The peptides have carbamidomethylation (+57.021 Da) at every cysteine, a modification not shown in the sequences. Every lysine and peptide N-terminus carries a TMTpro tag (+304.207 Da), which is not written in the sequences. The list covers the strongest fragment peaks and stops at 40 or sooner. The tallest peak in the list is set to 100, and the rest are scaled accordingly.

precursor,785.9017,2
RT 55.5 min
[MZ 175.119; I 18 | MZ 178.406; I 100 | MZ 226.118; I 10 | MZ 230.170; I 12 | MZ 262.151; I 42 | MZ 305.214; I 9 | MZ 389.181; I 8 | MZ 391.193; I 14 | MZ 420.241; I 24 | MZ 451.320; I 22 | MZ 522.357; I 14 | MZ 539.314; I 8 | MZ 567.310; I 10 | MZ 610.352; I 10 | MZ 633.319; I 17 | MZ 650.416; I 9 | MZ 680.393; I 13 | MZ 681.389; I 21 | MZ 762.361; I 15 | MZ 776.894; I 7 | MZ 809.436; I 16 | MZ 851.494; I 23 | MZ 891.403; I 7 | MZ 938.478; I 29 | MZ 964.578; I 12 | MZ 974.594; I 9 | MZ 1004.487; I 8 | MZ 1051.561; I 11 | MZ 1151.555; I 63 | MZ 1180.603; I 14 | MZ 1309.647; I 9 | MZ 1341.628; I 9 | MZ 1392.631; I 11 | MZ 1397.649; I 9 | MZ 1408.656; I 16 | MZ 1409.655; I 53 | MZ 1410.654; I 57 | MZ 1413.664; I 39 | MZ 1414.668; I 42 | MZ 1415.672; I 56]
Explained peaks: {"175.12": "y1 +R", "262.15": "y2 +S", "391.19": "y3 +E", "633.32": "y5 +LE", "762.36": "y6 +E", "891.40": "y7 +E", "1004.49": "y8 +L", "1151.56": "y9 +F", "420.24": "b1 +D", "567.31": "b2 +F", "680.39": "b3 +L", "809.44": "b4 +E", "938.48": "b5 +E", "1051.56": "b6 +L", "1180.60": "b7 +E", "1309.65": "b8 +E", "539.31": "a2", "776.89": "parent-H2O++", "305.21": "intact tag"}
Interpretation: DFLEELEESR (confident, 99%)
Modifications: only the fixed ones
Elemental formula: C62[13C]7H108N14[15N]2O25
Theoretical neutral mass: 1569.7847 Da
Mass error: +2.6 ppm
Matched intensity: 38%
Bond coverage: 9 of 9
Neutral mass: 1569.789 Da
Order taken from the database: none

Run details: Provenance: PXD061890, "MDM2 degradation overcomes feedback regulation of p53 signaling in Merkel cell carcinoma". The sample derives from Homo sapiens. The protease here was trypsin. Instrument: Orbitrap Fusion Lumos, HCD.